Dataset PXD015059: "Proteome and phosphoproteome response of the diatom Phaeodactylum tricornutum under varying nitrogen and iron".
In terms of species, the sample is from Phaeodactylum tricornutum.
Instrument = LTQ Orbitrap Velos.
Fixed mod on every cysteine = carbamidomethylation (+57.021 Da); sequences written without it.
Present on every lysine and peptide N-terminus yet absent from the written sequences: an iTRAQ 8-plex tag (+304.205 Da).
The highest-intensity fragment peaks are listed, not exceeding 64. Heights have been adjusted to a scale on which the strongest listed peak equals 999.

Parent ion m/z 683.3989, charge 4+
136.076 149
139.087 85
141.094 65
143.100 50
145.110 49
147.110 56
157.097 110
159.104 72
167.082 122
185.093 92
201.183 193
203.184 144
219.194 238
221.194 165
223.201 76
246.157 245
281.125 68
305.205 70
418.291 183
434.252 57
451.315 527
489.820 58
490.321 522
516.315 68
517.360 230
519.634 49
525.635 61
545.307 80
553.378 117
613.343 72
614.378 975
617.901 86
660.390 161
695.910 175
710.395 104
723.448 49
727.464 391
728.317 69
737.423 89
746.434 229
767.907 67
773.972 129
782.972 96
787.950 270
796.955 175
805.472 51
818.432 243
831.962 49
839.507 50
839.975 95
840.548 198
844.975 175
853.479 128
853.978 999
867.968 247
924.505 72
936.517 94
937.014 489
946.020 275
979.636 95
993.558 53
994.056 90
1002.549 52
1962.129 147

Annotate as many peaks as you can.
451.32 = y1+ +K, 614.38 = y2+ +Y, 727.46 = y3+ +I, 840.55 = y4+ +L, 434.25 = b1+ +E, 979.64 = b3+ +LK, 490.32 = b3++, 660.39 = b6++ +PQD, 695.91 = b7++ +A, 746.43 = b8++ +T, 796.96 = b9++ +T, 853.98 = b10++ +N, 946.02 = b12++ +PS, 1002.55 = b13++ +L, 867.97 = y13-NH3++, 737.42 = b8-H2O++, 787.95 = b9-H2O++, 844.98 = b10-H2O++, 937.01 = b12-H2O++, 993.56 = b13-H2O++, 994.06 = b13-NH3++, 157.10 = internal-PS-CO, 167.08 = internal-PS-H2O, 185.09 = internal-PS, 136.08 = immonium Y

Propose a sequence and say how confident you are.
* ELKPQDATTNPSLIYK	99%

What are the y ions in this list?
y1, y2, y3 and y4.

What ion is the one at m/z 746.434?
The peak at m/z 746.434 is the ion b8++, which here means the first 8 residues (ELKPQDAT), charge 2+.

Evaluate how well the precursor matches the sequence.
theoretical_mz=683.4006; error=-2.4 ppm.

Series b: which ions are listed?
b1, b3, b6, b7, b8, b9, b10, b12 and b13.